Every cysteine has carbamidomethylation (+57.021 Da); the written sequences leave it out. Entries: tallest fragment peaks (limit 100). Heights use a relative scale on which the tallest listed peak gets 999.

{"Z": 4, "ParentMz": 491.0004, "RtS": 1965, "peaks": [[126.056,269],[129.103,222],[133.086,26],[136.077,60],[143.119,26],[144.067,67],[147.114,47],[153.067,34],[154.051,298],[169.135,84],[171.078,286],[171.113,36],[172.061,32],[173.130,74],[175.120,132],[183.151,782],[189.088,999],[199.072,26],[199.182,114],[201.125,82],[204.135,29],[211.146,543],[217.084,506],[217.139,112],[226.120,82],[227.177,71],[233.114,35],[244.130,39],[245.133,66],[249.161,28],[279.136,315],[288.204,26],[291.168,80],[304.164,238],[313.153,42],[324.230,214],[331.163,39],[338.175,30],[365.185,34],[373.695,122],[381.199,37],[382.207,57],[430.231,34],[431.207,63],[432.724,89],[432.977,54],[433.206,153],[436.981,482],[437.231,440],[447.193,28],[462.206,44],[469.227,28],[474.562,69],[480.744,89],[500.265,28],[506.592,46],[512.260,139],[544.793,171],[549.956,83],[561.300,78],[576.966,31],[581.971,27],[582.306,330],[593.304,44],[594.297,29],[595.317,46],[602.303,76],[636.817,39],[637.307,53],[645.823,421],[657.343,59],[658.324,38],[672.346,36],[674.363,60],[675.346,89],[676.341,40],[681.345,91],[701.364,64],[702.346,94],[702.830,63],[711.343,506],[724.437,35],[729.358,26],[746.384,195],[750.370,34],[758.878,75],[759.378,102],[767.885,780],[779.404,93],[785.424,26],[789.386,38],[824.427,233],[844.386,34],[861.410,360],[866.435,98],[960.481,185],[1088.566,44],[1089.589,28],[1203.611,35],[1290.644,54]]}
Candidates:
* SEPLLMSDKVDANKEER [0.99]
PTMs: none | Formula: C81H137N23O31S | Monoisotopic mass: 1959.9572 Da | Error: +7.8 ppm | Protein match: Protocadherin gamma-A5 (PCDHGA5, Q9Y5G8) | Position in protein: 788-804 | Taxon: Homo sapiens | Neutral mass: 1959.972 Da
Matched peaks:
mz,ion
175.12,y1
183.15,int(PL-CO)
189.09,a2
199.07,b2-H2O
199.18,int(LL-CO)
211.15,int(PL)
217.08,b2
217.14,int(LM-CO)
227.18,int(LL)
244.13,int(DK)
245.13,int(LM)
304.16,y2
313.15,int(SDK-H2O)
324.23,int(PLL)
331.16,int(SDK)
338.18,y5++
365.19,y6-NH3++
373.70,y6++
430.23,int(SDKV)
431.21,y7++
433.21,y3
436.98,y15++++
437.23,y15++++ iso1
447.19,int(LMSD)
462.21,int(MSDK)
474.56,y12+++
480.74,y8++
512.26,y13+++
544.79,y9++
549.96,y14+++
561.30,y4
582.31,y15+++
593.30,y10-H2O++
602.30,y10++
636.82,y11-H2O++
637.31,y11-NH3++
645.82,y11++
657.34,y5-H2O
658.32,y5-NH3
675.35,y5
702.83,y12-NH3++
711.34,y12++
729.36,y6-NH3
746.38,y6
758.88,y13-H2O++
759.38,y13-NH3++
767.89,y13++
824.43,y14++
844.39,y7-NH3
861.41,y7
960.48,y8
1088.57,y9
1203.61,y10
1290.64,y11

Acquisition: The sample analysed here came from Homo sapiens. Protease used: trypsin. Ion dissociation was performed by HCD.